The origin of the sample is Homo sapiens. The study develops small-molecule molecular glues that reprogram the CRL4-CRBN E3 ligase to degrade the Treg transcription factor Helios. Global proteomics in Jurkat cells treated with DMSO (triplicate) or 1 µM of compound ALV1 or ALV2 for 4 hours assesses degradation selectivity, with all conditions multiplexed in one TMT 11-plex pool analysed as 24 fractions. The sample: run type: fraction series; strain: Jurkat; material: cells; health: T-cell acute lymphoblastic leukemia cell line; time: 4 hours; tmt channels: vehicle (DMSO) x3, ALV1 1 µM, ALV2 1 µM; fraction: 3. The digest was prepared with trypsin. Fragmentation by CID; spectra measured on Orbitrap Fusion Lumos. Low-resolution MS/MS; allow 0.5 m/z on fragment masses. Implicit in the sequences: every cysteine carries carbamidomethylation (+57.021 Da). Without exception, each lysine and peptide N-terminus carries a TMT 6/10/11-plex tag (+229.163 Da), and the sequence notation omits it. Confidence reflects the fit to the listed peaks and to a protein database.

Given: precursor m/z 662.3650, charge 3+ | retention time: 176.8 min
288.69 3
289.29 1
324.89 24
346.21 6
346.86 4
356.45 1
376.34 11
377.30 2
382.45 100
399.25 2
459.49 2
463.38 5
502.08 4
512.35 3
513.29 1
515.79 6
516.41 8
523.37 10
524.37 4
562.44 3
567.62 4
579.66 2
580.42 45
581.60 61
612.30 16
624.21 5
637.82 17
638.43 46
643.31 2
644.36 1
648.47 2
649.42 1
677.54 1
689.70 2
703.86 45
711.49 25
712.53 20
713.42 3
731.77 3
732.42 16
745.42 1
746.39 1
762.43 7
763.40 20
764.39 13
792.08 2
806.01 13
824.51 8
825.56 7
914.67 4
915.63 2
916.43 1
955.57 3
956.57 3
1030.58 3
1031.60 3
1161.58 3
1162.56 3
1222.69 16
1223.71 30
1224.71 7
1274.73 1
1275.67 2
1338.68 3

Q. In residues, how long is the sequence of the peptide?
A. 13 amino acid residues.

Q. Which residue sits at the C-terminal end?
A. K (lysine).

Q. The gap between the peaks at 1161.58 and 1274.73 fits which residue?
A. The spacing comes out at 113.15. That corresponds to leucine or isoleucine (L/I), residue mass 113.08.

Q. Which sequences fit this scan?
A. RFDDPGLMLMGFK [99%]

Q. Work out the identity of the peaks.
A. 324.89 -> b3²⁺, 376.34 -> y1, 377.30 -> y1 isotope, 382.45 -> b4²⁺, 515.79 -> b7²⁺, 523.37 -> y2, 524.37 -> y2 isotope, 562.44 -> y3-H2O, 580.42 -> y3, 581.60 -> b8²⁺, 612.30 -> y9²⁺, 637.82 -> b9²⁺, 648.47 -> b3, 703.86 -> b10²⁺, 711.49 -> y4, 763.40 -> b4, 824.51 -> y5, 955.57 -> y6, 1030.58 -> b7, 1161.58 -> b8, 1222.69 -> y9, 1274.73 -> b9

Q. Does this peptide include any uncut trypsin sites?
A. 1: after R1.